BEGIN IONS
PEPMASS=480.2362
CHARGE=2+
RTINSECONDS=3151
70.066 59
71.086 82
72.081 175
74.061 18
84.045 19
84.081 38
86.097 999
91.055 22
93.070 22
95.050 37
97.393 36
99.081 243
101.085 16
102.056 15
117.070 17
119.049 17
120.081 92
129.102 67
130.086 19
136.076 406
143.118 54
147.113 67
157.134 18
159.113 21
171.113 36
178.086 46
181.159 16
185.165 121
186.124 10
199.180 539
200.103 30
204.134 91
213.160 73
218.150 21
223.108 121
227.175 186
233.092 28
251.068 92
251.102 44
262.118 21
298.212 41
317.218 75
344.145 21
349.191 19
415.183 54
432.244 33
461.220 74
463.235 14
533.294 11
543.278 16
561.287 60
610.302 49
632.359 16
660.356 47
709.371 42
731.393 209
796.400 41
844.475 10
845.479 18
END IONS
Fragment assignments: immonium V = 72.081, immonium K-NH3 = 84.081, immonium F = 120.081, y1-H2O = 129.102, y1-NH3 = 130.086, immonium Y = 136.076, y1 = 147.113, y2 = 218.150, a2 = 223.108, b2-H2O = 233.092, b2 = 251.102, y3 = 349.191, y4 = 463.235, y5 = 610.302, y6 = 709.371, y7 = 796.400
Candidates, best first:
* YSVFNMAK, probability 99%
Modifications: none
Chemical formula: C44H66N10O12S
Monoisotopic mass: 958.4582 Da
Precursor error: -0.4 ppm
Bond coverage: 7 of 7
Protein's organism: Porites lobata
Measured neutral mass: 958.458 Da
Order not shown by the fragments: none

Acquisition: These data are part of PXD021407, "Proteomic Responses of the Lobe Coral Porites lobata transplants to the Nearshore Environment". The biological source of the sample is Porites lobata. Sample details: material: coral fragment; extract: host S9 post-mitochondrial protein fraction, tryptic digest. The protease here was trypsin. MS/MS on Q Exactive, fragmentation by HCD.